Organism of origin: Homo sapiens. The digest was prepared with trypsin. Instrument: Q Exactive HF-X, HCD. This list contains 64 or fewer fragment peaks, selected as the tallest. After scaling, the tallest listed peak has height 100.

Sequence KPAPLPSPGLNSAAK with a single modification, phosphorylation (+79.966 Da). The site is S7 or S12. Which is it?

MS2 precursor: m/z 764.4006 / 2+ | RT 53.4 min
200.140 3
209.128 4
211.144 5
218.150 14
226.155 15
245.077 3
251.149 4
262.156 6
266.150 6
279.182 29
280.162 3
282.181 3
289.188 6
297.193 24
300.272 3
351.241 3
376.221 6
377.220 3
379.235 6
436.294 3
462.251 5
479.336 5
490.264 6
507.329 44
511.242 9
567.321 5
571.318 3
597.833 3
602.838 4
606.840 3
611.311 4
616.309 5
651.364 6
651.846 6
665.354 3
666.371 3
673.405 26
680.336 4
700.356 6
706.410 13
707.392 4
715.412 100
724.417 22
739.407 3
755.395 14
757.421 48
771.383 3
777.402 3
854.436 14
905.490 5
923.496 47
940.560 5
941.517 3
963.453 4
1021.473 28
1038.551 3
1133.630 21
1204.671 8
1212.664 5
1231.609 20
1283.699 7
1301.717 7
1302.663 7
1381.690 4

Putting the modification on S7 matches y4 at 376.221, y5 at 490.264 and y8 at 757.421; putting it on S12 does not. Site: S7. Peptide: KPAPLPS[+79.9663]PGLNSAAK.

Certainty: confident, 99%
Fragment assignments:
y2 +AK 218.15
y3 +A 289.19
y4 +S 376.22
y5 +N 490.26
y8 +PGL 757.42
y10 +PS[+79.9663] 1021.47
y10++ 511.24
y12 +PL 1231.61
y12++ 616.31
y14++ +PA 700.36
b2 +KP 226.16
b3 +A 297.19
b5 +PL 507.33
b7 +PS[+79.9663] 771.38
b10 +PGL 1038.55
b14 1381.69
y2-H2O 200.14
y8-H2O 739.41
y10-H3PO4 923.50
y10-H3PO4++ 462.25
y12-H3PO4 1133.63
y12-H3PO4++ 567.32
y13-H3PO4 1204.67
y13-H3PO4++ 602.84
y14-H3PO4 1301.72
y14-H3PO4++ 651.36
b2-NH3 209.13
b3-H2O 279.18
b4-NH3 377.22
b7-H3PO4 673.41
b10-H3PO4 940.56
b12-H3PO4++ 571.32
b12-H2O++ 611.31
b13-H3PO4++ 606.84
a5 479.34
p-H3PO4++ 715.41
p-H2O++ 755.40
int PL 211.14
int PAP 266.15
int APL 282.18
int PAPL 379.24